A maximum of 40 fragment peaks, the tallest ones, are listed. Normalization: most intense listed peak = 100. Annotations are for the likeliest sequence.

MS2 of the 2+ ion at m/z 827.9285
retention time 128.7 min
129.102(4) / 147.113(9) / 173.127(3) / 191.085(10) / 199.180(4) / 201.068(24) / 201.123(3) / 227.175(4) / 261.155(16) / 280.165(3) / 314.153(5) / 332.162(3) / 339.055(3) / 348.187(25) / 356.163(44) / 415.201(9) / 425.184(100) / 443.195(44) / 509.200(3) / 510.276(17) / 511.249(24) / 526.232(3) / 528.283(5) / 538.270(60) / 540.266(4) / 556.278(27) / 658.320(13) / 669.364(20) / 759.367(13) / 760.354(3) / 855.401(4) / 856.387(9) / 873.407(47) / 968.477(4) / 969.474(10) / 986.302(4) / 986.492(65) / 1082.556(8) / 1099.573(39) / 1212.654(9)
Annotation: {"b4-H2O+": 425.184, "y8+": 986.492, "b5-H2O+": 538.270, "y7+": 873.407, "b3+": 356.163, "b4+": 443.195, "y9+": 1099.573, "b5+": 556.278, "y3+": 348.187, "y4+": 511.249, "b6+": 669.364, "y2+": 261.155, "y5+": 658.320, "y6+": 759.367, "y8-NH3+": 969.474, "a4+": 415.201, "y10+": 1212.654, "y1+": 147.113, "y7-NH3+": 856.387, "y9-NH3+": 1082.556, "int(LMS-H2O)": 314.153, "a5+": 528.283, "y1-H2O+": 129.102, "y7-H2O+": 855.401, "int(LI-CO)": 199.180, "int(LI)": 227.175, "y8-H2O+": 968.477, "int(SL-CO)": 173.127, "int(NTFY)": 526.232, "int(SL)": 201.123, "int(LMS)": 332.162}
Interpretation: (pyro)-QLMSLIINTFYSNK
Estimated confidence: 99%
Alternatives: none
Monoisotopic mass: 1653.8436 Da
Observed mass: 1653.842 Da
Order taken from the database: Q1-M3

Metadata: The specimen is from Homo sapiens. Recorded for this sample: strain: HEK293; material: cells; method: affinity purification LC-MS/MS, Q Exactive. The technique used to fragment the peptides was HCD.